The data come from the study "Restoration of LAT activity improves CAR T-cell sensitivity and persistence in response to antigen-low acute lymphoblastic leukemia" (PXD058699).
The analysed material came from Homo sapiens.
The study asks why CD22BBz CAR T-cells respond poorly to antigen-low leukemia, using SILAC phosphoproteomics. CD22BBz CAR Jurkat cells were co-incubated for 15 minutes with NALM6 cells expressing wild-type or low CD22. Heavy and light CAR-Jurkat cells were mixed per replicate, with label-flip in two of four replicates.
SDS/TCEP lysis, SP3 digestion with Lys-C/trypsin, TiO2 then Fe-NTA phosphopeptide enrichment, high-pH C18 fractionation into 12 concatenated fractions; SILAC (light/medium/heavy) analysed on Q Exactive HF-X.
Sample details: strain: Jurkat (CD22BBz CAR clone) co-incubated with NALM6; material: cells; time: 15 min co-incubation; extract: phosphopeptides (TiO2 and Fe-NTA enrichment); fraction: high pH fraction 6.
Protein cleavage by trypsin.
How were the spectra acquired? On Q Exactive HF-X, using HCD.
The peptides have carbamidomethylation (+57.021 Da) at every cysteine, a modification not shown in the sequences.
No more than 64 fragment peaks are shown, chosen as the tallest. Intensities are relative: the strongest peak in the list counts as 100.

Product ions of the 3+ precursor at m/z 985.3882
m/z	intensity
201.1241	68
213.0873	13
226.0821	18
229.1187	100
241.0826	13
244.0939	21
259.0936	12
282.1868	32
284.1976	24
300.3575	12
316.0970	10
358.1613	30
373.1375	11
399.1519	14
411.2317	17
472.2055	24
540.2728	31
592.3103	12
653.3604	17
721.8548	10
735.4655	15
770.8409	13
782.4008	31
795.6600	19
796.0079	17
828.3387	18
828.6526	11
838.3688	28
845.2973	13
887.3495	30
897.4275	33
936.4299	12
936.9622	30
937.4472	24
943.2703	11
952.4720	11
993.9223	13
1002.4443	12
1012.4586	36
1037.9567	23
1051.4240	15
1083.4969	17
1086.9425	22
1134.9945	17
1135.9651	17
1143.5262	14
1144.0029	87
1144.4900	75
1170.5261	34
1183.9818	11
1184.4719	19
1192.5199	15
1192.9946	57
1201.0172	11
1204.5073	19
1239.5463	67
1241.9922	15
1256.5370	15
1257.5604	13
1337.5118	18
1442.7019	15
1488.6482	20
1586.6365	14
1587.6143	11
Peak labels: 201.1241 = a2 | 213.0873 = internal PD | 226.0821 = internal EN-H2O | 229.1187 = b2 | 241.0826 = internal EE-H2O | 244.0939 = internal EN | 259.0936 = internal EE | 282.1868 = y2 | 358.1613 = b3 | 373.1375 = internal EEN | 399.1519 = internal PDAD | 411.2317 = y3 | 472.2055 = b4 | 540.2728 = y4 | 653.3604 = y5 | 721.8548 = y13-H3PO4^2+ | 770.8409 = y13^2+ | 782.4008 = y6 | 887.3495 = b16-H3PO4^2+ | 897.4275 = y7 | 993.9223 = y17-H3PO4^2+ | 1012.4586 = y8 | 1051.4240 = y18-H3PO4^2+ | 1083.4969 = y9 | 1086.9425 = y19-H3PO4^2+ | 1170.5261 = y10 | 1192.9946 = y21-H3PO4^2+ | 1239.5463 = y11-H3PO4 | 1241.9922 = y21^2+ | 1337.5118 = y11 | 1442.7019 = y13-H3PO4
Putative IDs: {"VEENPDADS(+79.97)DFDAK(+4.03)S(+79.97)SADDEIEETR(+6.02)": "90%", "VEENPDADS(+79.97)DFDAK(+4.03)SS(+79.97)ADDEIEETR(+6.02)": "5%"}
Modified residues: phosphorylation on S9, a SILAC label on K14, phosphorylation on S15 and a heavy SILAC label on R25
Elemental formula: C106[13C]6H168[2H]4N30O59P2
Calculated mass: 2953.1308 Da
Precursor mass error: +4.0 ppm
Matched intensity: 56%
Bond coverage: 14 of 24
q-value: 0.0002
Observed mass: 2953.143 Da